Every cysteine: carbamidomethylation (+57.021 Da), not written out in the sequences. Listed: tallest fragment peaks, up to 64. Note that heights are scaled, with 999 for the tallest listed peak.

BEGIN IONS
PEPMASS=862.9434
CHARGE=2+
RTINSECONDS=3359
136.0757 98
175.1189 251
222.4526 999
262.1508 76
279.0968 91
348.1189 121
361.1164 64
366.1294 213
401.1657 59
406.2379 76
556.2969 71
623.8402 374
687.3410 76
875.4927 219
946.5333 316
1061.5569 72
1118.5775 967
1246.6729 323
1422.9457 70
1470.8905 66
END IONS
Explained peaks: 175.1189 y1 | 875.4927 y8 | 946.5333 y9 | 1061.5569 y10 | 1118.5775 y11 | 1246.6729 y12 | 623.8402 y12²⁺ | 279.0968 b2 | 366.1294 b3 | 348.1189 b3-H2O | 136.0757 imm. Y
Rank 1: YDSIKGDASSITALQR, probability 99%
Calculated mass: 1723.8741 Da; Intensity explained: 66%; Bonds covered: 8 of 15; Protein: Allene oxide synthase, chloroplastic (KK1_034946, A0A151RMB3); Protein positions: 455-470; Organism: Cajanus cajan; Neutral mass: 1723.872 Da

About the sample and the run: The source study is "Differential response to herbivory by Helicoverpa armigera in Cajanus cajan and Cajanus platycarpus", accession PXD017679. Sample: Cajanus cajan. The sample: material: leaf. Proteins were proteolysed with trypsin. Which instrument? Q Exactive HF.